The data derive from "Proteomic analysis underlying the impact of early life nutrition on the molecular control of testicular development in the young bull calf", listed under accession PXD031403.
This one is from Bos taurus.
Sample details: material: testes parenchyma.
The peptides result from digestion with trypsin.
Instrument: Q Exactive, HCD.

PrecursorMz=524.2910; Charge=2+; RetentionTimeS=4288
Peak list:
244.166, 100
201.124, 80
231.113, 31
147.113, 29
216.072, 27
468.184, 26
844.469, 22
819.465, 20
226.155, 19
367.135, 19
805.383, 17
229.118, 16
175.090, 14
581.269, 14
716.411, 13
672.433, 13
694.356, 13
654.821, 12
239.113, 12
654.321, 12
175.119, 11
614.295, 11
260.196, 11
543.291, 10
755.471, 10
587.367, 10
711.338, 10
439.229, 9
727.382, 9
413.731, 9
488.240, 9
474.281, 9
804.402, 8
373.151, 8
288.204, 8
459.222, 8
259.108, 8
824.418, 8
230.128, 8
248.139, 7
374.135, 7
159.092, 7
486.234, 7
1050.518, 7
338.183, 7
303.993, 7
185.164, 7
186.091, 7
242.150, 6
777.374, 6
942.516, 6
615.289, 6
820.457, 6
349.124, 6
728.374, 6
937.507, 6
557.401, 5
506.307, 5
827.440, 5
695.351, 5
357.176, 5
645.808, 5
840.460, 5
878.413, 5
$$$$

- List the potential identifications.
  DIM(ox)DALILK
Confidence: 99%
Competing matches: none in contention

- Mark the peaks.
  y1 147.113; y2 260.196; y5 557.401; y6 672.433; y7 819.465; b2 229.118; y7-CH4SO 755.471; a2 201.124
Likely interfering peptide: AMQELWLR/2 at m/z 523.78, with y1 175.119; y2 288.204; y3 474.281; y4 587.367; y5 716.411; y6 844.469